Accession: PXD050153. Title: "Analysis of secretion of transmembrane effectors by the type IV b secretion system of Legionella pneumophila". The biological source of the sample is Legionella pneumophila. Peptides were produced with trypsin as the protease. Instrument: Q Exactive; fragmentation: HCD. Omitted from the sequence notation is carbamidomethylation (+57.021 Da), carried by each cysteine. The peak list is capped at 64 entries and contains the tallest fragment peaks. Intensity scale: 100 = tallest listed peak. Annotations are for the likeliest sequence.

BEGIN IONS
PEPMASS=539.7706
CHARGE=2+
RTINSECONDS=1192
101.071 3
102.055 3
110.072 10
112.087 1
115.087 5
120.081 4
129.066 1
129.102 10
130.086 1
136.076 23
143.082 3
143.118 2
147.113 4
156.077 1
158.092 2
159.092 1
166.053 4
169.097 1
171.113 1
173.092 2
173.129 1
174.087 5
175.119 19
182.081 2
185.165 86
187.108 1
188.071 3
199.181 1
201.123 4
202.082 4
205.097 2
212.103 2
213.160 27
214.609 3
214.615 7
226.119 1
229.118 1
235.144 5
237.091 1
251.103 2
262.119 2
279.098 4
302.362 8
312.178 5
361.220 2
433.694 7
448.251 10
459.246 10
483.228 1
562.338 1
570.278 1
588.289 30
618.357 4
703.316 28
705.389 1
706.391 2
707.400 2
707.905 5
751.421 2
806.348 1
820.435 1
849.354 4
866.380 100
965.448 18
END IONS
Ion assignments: 102.055 immonium E, 110.072 immonium H, 112.087 immonium R-NH3, 120.081 immonium F, 136.076 immonium Y, 158.092 y1-NH3, 175.119 y1, 185.165 a2, 213.160 b2, 251.103 int. YD-CO, 279.098 int. YD, 312.178 y2, 433.694 y6++, 459.246 y3, 483.228 y7++, 570.278 y4-H2O, 588.289 y4, 703.316 y5, 849.354 y6-NH3, 866.380 y6, 965.448 y7
Candidate: IVYDEFHR
Confidence: 0.99
Elemental formula: C50H71N13O14
Calculated monoisotopic mass: 1077.5243 Da
Precursor error: +2.1 ppm
Explained intensity: 75%
Backbone bonds with an ion: 7 of 7
Order taken from the database: none